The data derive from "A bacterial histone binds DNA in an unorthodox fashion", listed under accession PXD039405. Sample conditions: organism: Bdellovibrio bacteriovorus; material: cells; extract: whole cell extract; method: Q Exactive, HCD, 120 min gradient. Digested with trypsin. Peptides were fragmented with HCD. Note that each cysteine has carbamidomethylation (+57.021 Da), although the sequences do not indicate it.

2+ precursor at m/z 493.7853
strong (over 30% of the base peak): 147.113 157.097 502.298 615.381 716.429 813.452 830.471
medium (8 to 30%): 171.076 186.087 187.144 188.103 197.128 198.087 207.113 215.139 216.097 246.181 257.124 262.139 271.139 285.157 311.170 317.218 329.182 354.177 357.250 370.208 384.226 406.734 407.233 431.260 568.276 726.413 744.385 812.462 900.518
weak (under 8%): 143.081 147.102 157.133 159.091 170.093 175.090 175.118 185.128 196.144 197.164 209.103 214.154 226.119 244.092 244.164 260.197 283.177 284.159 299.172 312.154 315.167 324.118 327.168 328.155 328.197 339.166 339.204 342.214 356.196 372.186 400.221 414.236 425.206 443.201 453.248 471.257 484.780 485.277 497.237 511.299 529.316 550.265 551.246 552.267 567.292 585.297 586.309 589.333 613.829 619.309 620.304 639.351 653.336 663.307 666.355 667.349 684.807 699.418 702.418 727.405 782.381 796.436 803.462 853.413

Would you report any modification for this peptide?
The answer is no.

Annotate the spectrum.
147.11: y1 +K, 246.18: y2 +V, 317.22: y3 +A, 431.26: y4 +N, 502.30: y5 +A, 615.38: y6 +L, 716.43: y7 +T, 830.47: y8 +N, 157.10: b2 +GV, 271.14: b3 +N, 372.19: b4 +T, 414.24: y4-NH3, 812.46: y8-H2O, 813.45: y8-NH3, 406.73: y8-H2O++, 354.18: b4-H2O, 484.78: p-H2O++, 157.13: LA-CO internal, 185.13: LA internal, 186.09: AN internal, 187.14: TL-CO internal, 188.10: NT-CO internal, 197.13: TL-H2O internal, 198.09: NT-H2O internal, 215.14: TL internal, 216.10: NT internal, 257.12: ANA internal, 285.16: NAV internal, 299.17: LAN internal, 311.17: NTL-H2O internal, 315.17: VNT internal, 329.18: NTL internal, 370.21: LANA internal, 400.22: NTLA internal

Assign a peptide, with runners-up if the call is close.
- GVNTLANAVK, secure

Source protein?
Chaperonin GroEL (groEL, Q6MRI1, Bdellovibrio bacteriovorus), residues 18 to 27.

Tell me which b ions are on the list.
b2, b3 and b4.

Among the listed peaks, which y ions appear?
y1, y2, y3, y4, y5, y6, y7 and y8.

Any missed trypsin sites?
The peptide contains none.